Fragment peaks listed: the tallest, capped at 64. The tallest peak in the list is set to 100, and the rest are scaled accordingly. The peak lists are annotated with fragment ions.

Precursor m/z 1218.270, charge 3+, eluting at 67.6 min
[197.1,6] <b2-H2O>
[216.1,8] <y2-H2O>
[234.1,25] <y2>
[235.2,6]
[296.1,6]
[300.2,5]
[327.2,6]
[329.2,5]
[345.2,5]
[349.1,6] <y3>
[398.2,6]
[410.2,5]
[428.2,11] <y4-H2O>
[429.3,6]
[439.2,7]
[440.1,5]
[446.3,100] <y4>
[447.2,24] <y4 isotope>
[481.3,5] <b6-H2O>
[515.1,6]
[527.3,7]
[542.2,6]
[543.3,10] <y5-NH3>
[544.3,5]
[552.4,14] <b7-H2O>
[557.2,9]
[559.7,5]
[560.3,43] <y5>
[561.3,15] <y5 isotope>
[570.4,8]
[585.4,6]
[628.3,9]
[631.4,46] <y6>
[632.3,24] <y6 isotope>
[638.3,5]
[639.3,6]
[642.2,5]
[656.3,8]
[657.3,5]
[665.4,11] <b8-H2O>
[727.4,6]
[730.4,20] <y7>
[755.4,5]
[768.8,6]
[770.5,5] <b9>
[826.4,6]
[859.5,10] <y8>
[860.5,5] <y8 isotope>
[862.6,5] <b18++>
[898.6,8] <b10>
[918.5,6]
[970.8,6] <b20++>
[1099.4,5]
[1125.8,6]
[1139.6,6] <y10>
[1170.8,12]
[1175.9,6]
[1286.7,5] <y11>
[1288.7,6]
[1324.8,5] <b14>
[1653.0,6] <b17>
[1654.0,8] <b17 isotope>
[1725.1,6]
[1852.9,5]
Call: LTVAGGAISKPLTDQTVAESQEAVFEC[+47.9847]EVANPDSK (fairly confident)
Formula: C154H250N40O60S | Theoretical neutral mass: 3651.7462 Da | Explained intensity: 66% | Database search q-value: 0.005 | Protein match: Titin (TTN, Q8WZ42) | Protein positions: 2615-2649 | Taxon: Homo sapiens | Precursor neutral mass: 3651.788 Da

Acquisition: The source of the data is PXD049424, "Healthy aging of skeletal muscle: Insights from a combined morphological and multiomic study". Species sampled: Homo sapiens. Sample conditions: material: skeletal muscle biopsy; clinical group: healthy (no neuromuscular disorder); extract: whole tissue protein lysate, tryptic digest. Digestion was done with trypsin. MS instrument: Orbitrap Fusion Lumos | fragmentation: HCD. Low-resolution MS/MS; allow 0.5 m/z on fragment masses.